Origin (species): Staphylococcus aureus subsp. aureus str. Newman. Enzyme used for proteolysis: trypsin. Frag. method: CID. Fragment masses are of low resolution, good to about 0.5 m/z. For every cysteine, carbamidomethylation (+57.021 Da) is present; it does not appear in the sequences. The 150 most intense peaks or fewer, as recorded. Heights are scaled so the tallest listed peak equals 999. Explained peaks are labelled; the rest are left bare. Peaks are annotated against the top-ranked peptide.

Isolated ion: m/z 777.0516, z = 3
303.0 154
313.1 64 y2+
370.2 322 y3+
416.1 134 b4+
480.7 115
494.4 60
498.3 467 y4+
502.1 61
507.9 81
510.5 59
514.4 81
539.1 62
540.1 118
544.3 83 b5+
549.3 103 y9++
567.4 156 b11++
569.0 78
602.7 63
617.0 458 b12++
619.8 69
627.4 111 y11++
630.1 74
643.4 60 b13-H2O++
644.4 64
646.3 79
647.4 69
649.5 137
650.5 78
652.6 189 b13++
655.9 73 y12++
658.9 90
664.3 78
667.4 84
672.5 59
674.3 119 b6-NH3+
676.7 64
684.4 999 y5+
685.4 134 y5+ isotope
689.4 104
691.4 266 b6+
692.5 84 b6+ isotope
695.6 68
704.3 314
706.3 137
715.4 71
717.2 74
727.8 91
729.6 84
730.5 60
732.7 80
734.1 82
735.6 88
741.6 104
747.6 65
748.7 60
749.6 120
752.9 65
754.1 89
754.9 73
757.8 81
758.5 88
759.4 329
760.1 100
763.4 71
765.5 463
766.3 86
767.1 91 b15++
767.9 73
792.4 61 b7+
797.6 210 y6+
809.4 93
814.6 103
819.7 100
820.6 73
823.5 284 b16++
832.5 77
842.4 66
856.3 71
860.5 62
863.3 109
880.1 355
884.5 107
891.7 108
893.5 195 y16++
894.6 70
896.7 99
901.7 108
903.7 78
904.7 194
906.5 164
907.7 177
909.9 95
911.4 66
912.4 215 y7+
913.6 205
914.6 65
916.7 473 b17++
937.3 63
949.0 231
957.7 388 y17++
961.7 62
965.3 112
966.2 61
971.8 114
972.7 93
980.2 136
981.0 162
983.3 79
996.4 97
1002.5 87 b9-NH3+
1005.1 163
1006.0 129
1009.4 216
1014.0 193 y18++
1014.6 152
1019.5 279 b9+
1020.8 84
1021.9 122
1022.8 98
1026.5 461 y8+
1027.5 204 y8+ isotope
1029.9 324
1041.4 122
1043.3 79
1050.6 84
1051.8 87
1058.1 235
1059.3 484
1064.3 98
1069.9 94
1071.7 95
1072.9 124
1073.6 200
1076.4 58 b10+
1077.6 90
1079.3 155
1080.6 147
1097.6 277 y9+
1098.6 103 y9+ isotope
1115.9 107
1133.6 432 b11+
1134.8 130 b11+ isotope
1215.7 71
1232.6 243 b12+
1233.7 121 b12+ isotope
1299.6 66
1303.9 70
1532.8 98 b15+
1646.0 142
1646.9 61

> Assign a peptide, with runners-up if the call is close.
NGMIQFTNLGGVANDIWQGQR[Label:13C(6)15N(4)] [secure]

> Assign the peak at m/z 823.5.
You are looking at b16++ at m/z 823.5, which corresponds to the first 16 residues (NGMIQFTNLGGVANDI), charge 2+.

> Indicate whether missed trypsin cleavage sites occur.
Missed cleavages: none.

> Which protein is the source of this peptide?
Glutamyl-aminopeptidase (NWMN_1638, A0A0H3KH34), residues 84 to 104.

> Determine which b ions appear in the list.
b4, b5, b6, b7, b9, b10, b11, b12, b13, b15, b16 and b17.